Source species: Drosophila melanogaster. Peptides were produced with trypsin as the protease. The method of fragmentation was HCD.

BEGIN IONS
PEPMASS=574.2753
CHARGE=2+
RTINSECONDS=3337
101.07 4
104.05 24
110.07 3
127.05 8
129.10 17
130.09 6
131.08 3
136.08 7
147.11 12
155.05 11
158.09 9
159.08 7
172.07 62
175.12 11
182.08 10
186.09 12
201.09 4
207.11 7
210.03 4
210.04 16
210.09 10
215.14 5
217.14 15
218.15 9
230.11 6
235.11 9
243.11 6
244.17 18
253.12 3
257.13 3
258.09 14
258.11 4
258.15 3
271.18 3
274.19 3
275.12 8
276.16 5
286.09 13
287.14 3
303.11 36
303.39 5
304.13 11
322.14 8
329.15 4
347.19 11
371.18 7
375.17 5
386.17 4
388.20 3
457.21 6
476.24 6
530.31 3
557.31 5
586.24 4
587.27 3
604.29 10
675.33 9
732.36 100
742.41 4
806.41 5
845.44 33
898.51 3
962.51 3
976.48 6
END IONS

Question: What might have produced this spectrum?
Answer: GNMIGAQEAEK (confidence 99%)

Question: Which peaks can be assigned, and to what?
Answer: 732.36 y7, 172.07 b2, 303.11 b3, 845.44 y8, 104.05 immonium M, 129.10 y1-H2O, 286.09 b3-NH3, 147.11 y1, 347.19 y3, 155.05 b2-NH3, 604.29 y5, 675.33 y6, 275.12 a3, 476.24 y4, 130.09 y1-NH3, 976.48 y9, 230.11 int(QE-CO), 276.16 y2, 258.11 int(QE), 386.17 int(GAQE), 201.09 int(EA), 329.15 int(AQE), 101.07 immonium Q, 258.15 y2-H2O, 257.13 int(GAQ), 587.27 y5-NH3

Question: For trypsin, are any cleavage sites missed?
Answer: Missed sites: 0.

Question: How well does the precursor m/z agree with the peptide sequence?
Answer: We calculate m/z 574.2742, so the error is +1.8 ppm.